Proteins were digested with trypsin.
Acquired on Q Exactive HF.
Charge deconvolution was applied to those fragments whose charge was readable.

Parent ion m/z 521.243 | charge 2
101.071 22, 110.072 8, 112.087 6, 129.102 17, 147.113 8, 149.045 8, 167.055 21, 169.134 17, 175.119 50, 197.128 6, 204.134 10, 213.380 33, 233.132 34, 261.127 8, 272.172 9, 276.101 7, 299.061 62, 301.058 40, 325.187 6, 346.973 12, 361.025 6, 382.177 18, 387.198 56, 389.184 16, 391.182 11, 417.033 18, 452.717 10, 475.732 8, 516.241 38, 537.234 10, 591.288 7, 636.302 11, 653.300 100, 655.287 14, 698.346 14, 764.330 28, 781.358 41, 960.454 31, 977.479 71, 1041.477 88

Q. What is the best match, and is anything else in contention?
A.
1. M[Oxidation]LQHEPDR: 0.99

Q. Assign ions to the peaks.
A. Imm-Q 101.071, Imm-H 110.072, Imm-R-17 112.087, y1 175.119, b2-64 197.128, a2 233.132, b2 261.127, b3-64 325.187, y6-18^2+ 382.177, y3 387.198, b3 389.184, y6^2+ 391.182, y4 516.241, b5-64 591.288, y5 653.300, b5 655.287, y6-17 764.330, y6 781.358, prec 1041.477

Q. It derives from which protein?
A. Protein pelota homolog (PELO, Q9BRX2), residues 284 to 291.

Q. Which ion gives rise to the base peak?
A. The m/z 653.300 peak is y5, meaning the last 5 residues (HEPDR), charge 1+.